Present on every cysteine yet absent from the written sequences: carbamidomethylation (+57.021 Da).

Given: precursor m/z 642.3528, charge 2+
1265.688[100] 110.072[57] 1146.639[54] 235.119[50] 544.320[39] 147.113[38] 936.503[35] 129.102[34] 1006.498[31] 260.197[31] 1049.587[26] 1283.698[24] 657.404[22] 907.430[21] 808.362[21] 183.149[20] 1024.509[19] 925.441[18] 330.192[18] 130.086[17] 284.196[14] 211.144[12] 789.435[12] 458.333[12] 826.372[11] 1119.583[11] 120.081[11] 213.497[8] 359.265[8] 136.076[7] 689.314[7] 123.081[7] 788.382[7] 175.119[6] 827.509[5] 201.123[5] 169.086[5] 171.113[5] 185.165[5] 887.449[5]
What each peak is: 147.113 is y1, 260.197 is y2, 359.265 is y3, 458.333 is y4, 789.435 is y7, 936.503 is y8, 1049.587 is y9, 1146.639 is y10, 235.119 is b2, 826.372 is b7, 925.441 is b8, 1024.509 is b9, 129.102 is y1-H2O, 130.086 is y1-NH3, 330.192 is b3-H2O, 808.362 is b7-H2O, 907.430 is b8-H2O, 1006.498 is b9-H2O, 1119.583 is b10-H2O, 1283.698 is parent, 183.149 is internal-PL-CO, 211.144 is internal-PL, 689.314 is internal-PLFSED, 110.072 is immonium H, 120.081 is immonium F
Proposed peptide: HPLFSEDVVLK (very strong)
Modified residues: none | Chemical formula: C60H94N14O17 | Calculated mass: 1282.6921 Da | Share of listed intensity explained: 71% | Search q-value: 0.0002 | From protein: Sorting nexin-8 (SNX8, Q9Y5X2) | Precursor neutral mass: 1282.691 Da

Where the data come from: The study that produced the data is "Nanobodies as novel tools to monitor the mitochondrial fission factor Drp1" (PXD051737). The sample analysed here came from Homo sapiens. Sample conditions: strain: U2OS; material: cell lysate pull-down (bound fraction); extract: nanotrap immunoprecipitation. The proteins were cleaved with trypsin. The instrument was Q Exactive HF. Where isotope peaks gave a fragment's charge, it was converted to its singly charged m/z.